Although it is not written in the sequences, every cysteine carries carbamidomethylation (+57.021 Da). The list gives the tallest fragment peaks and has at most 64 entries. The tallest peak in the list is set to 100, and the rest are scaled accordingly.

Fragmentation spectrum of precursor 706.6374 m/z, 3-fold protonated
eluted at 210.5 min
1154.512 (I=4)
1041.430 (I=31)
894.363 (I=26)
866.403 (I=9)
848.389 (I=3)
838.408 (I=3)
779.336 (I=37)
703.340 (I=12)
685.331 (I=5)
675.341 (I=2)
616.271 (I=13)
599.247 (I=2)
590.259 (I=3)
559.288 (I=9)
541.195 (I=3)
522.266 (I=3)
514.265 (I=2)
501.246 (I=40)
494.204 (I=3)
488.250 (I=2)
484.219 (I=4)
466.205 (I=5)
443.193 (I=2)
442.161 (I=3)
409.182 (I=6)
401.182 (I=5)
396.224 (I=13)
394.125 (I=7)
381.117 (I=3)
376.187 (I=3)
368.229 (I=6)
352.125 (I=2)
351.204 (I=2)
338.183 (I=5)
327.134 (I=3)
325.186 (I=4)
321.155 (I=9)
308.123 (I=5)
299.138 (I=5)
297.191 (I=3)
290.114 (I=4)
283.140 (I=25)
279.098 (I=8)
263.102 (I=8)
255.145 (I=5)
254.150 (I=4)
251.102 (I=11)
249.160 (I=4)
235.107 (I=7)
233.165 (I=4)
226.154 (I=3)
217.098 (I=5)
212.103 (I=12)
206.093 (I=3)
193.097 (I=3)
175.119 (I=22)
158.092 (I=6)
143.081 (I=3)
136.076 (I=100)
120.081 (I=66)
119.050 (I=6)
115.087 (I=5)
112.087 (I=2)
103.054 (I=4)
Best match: AAS[Phospho]AIYSGYIFDYDYYR - 0.99
Theoretical neutral mass: 2116.8819 Da; Precursor mass error: +4.0 ppm; Intensity explained: 85%; Bonds covered: 11 of 16; Measured neutral mass: 2116.890 Da; Order not fixed by the main ion series: S3-A4, Y6-Y9
Explained peaks:
* 175.119 = y1 +R
* 338.183 = y2 +Y
* 501.246 = y3 +Y
* 616.271 = y4 +D
* 779.336 = y5 +Y
* 894.363 = y6 +D
* 1041.430 = y7 +F
* 1154.512 = y8 +I
* 143.081 = b2 +AA
* 381.117 = b4 +S[Phospho]A
* 494.204 = b5 +I
* 158.092 = y1-NH3
* 321.155 = y2-NH3
* 484.219 = y3-NH3
* 599.247 = y4-NH3
* 212.103 = b3-H3PO4
* 283.140 = b4-H3PO4
* 396.224 = b5-H3PO4
* 559.288 = b6-H3PO4
* 703.340 = b8-H3PO4
* 866.403 = b9-H3PO4
* 115.087 = a2
* 466.205 = a5
* 235.107 = internal-FD-CO
* 251.102 = internal-YS
* 263.102 = internal-FD
* 279.098 = internal-DY
* 290.114 = internal-YSG-H2O
* 299.138 = internal-YY-CO
* 308.123 = internal-YSG
* 327.134 = internal-YY
* 352.125 = internal-S[Phospho]AI
* 376.187 = internal-IFD
* 394.125 = internal-DYD
* 442.161 = internal-YDY
* 541.195 = internal-FDYD
* 112.087 = immonium R-NH3
* 120.081 = immonium F
* 136.076 = immonium Y

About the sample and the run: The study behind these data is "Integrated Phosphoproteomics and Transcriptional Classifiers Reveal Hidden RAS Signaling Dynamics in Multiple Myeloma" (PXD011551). Species: Homo sapiens. Sample conditions: health: multiple myeloma; strain: MM.1S; extract: phosphopeptide enrichment (Fe3+-IMAC). Proteolytic enzyme: trypsin. Peptides were fragmented with HCD and the spectra were recorded on Q Exactive Plus.